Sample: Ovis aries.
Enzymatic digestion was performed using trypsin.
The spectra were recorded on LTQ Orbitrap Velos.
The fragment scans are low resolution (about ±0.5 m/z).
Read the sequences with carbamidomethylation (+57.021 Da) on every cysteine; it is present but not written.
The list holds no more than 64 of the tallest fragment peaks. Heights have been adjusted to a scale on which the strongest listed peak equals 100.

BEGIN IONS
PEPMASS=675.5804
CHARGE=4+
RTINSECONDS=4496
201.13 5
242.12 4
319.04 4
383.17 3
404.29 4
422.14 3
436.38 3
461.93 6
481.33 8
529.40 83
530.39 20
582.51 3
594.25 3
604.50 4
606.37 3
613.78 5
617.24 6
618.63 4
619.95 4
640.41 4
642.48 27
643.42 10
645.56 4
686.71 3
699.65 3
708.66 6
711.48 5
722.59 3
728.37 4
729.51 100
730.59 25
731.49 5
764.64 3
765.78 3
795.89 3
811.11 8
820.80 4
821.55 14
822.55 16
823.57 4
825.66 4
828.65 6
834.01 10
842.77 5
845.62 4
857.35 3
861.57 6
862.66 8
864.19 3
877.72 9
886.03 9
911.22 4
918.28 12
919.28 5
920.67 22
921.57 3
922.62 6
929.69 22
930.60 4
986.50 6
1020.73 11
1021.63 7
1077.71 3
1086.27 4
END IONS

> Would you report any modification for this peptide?
Yes, as follows: oxidation on M15.

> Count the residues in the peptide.
Residue count: 23.

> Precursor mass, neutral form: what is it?
Evaluating 4 × (m/z − 1.00728) gives 2698.292 Da.

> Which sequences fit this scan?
{"ISSIEAQLSELRSEM(ox)EAQNQEYK": 0.90}

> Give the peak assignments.
201.13 = b2; 711.48 = b7-H2O; 729.51 = b7; 730.59 = b7 isotope; 821.55 = y13++; 834.01 = y21+++; 886.03 = y14++; 920.67 = y15-H2O++; 929.69 = b9 or y15++

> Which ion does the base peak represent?
Assignment for m/z 729.51: b7, i.e. the first 7 residues (ISSIEAQ), charge 1+.

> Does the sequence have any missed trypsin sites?
No cut occurred after R12, so the count is 1.